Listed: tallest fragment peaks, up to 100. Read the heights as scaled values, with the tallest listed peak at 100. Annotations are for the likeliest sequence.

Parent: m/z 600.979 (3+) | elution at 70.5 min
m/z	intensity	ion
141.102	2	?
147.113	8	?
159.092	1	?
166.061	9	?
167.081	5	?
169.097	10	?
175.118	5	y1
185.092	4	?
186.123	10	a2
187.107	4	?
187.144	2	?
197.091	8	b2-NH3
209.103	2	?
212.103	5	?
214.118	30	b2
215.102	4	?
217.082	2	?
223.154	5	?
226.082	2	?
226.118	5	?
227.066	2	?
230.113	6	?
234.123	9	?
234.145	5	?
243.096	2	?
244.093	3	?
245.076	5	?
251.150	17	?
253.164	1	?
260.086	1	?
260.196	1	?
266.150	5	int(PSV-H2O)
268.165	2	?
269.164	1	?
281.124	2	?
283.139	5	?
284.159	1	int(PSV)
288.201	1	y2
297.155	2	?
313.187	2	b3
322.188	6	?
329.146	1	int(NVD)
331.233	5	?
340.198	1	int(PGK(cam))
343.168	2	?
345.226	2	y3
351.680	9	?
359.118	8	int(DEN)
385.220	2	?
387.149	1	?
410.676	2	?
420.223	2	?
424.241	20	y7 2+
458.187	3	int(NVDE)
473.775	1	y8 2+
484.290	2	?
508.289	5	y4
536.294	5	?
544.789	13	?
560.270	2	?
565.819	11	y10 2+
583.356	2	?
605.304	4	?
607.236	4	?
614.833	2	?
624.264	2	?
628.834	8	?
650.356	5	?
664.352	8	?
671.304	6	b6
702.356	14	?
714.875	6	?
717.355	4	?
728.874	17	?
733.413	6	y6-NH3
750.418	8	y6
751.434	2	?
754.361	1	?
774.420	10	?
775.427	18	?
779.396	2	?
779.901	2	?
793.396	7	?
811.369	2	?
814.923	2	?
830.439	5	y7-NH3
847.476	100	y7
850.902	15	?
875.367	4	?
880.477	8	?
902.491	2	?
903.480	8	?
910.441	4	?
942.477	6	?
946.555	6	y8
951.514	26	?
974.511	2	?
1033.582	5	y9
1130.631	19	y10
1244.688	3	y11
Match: VNVDENPSVPGK(cam)YGIR 75%

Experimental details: Sample details: organism: Bdellovibrio bacteriovorus; material: cells; extract: whole cell extract; method: Q Exactive, HCD, 120 min gradient. Proteolysis: trypsin. Fragmentation was carried out by HCD.